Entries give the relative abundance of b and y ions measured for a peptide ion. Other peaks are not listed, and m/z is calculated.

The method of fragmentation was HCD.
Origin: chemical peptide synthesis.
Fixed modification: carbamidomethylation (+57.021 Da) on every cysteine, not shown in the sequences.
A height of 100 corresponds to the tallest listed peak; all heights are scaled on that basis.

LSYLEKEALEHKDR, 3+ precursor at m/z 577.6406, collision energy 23
```
* 175.1190 ... 25 <y1>
* 201.1234 ... 35 <b2>
* 278.1535 ... 40 <y4++>
* 342.6748 ... 10 <y5++>
* 364.1867 ... 15 <b3>
* 399.2169 ... 5 <y6++>
* 418.2408 ... 15 <y3>
* 434.7354 ... 20 <y7++>
* 477.2708 ... 5 <b4>
* 499.2567 ... 10 <y8++>
* 555.2997 ... 25 <y4>
* 563.3042 ... 40 <y9++>
* 627.8255 ... 65 <y10++>
* 657.3405 ... 5 <b11++>
* 684.3675 ... 75 <y11++>
* 721.3879 ... 5 <b12++>
* 765.8992 ... 100 <y12++>
* 778.9014 ... 20 <b13++>
* 809.4152 ... 75 <y13++>
* 934.4880 ... 5 <b8>
```

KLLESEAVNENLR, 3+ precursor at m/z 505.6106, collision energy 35
```
* 175.1190 ... 24 <y1>
* 242.1863 ... 3 <b2>
* 288.2030 ... 7 <y2>
* 350.6974 ... 2 <b6++>
* 355.2704 ... 4 <b3>
* 402.2459 ... 22 <y3>
* 484.3130 ... 8 <b4>
* 531.2885 ... 29 <y4>
* 571.3450 ... 6 <b5>
* 637.3228 ... 7 <y11++>
* 645.3315 ... 100 <y5>
* 693.8648 ... 63 <y12++>
* 700.3876 ... 28 <b6>
* 744.3999 ... 19 <y6>
* 771.4247 ... 48 <b7>
* 815.4370 ... 8 <y7>
* 870.4931 ... 5 <b8>
```

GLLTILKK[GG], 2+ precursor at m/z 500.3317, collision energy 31
```
* 171.1128 ... 36 <b2>
* 261.1557 ... 22 <y1>
* 284.1969 ... 17 <b3>
* 385.2445 ... 18 <b4>
* 389.2507 ... 50 <y2>
* 502.3347 ... 72 <y3>
* 615.4188 ... 43 <y4>
* 716.4665 ... 100 <y5>
* 829.5505 ... 38 <y6>
```